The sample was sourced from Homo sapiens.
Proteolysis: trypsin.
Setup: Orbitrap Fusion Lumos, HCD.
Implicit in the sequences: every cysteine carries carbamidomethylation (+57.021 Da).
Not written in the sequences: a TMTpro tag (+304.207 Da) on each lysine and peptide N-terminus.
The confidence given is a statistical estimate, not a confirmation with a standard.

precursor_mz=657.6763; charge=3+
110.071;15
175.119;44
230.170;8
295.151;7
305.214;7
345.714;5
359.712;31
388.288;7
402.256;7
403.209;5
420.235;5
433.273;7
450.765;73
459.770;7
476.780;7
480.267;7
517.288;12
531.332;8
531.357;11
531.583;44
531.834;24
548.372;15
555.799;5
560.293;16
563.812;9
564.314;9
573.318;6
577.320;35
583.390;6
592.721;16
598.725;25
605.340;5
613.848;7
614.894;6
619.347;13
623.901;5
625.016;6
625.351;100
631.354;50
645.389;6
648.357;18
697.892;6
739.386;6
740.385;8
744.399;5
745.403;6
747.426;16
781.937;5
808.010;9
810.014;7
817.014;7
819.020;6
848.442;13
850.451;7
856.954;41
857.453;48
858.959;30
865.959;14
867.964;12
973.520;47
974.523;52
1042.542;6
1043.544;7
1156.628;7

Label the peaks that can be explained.
175.119 [y1], 480.267 [y4], 577.320 [y5], 648.357 [y6], 747.426 [y7], 973.520 [y9], 433.273 [b1], 359.712 [b3++], 295.151 [y2-NH3], 560.293 [y5-NH3], 1042.542 [y10-H3PO4], 450.765 [b5-H3PO4++], 563.812 [b7-H3PO4++], 625.016 [precursor-H3PO4+++], 403.209 [int PPAH], 110.071 [H immonium], 305.214 [tag ion], 564.314 [b7-H3PO4++ isotope], 974.523 [y9 isotope], 1043.544 [y10-H3PO4 isotope]

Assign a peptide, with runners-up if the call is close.
QERLS(ph)PEVAPPAHR
Probability correct: 99%

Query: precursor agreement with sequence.
The calculated value is m/z 657.6759, and the resulting error is +0.6 ppm.